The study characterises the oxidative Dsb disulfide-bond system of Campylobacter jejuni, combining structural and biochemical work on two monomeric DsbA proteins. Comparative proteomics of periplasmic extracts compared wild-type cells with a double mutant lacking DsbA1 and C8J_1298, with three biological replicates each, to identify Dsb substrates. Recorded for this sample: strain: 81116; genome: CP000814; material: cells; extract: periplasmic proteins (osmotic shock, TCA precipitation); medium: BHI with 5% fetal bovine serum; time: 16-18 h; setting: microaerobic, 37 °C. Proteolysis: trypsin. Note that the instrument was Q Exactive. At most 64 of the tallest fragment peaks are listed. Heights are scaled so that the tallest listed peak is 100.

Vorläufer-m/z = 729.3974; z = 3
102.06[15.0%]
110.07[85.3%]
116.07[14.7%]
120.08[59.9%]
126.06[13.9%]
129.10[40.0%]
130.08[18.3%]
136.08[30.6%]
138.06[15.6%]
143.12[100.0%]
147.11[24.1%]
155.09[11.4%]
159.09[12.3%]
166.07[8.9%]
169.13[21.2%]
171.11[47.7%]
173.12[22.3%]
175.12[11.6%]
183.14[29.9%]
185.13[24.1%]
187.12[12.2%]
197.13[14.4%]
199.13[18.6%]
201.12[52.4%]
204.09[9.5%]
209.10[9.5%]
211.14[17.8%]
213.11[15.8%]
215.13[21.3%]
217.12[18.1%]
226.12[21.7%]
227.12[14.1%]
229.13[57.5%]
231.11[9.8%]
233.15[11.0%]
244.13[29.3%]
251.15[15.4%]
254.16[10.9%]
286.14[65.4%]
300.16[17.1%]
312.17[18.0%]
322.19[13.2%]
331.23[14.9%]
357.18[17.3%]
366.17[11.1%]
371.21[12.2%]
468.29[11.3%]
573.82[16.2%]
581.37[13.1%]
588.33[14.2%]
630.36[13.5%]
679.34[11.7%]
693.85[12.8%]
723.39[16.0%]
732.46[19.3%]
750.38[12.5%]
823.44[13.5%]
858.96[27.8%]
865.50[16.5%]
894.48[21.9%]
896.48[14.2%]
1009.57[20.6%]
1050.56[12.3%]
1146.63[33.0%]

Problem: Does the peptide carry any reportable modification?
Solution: The answer is no.

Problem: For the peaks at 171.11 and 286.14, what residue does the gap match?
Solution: A gap of 115.03 fits aspartate (D), residue mass 115.03.

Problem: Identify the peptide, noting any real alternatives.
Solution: GIDLAASLADIHLEADIHALK
Estimated probability: 99%

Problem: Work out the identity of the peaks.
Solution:
  331.23 y3
  468.29 y4
  581.37 y5
  896.48 y8
  1009.57 y9
  1146.63 y10
  573.82 y10^2+
  630.36 y11^2+
  723.39 y13^2+
  823.44 y15^2+
  858.96 y16^2+
  894.48 y17^2+
  171.11 b2
  286.14 b3
  129.10 y1-H2O
  143.12 a2
  322.19 int IHA
  366.17 int DIH
  102.06 immonium E
  110.07 immonium H

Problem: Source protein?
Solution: Iron transporter (CNS02_00070, A0A5T1AY43), residues 51 to 71; it is shared, with other genes numbering 10.

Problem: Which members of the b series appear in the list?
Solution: b2 and b3.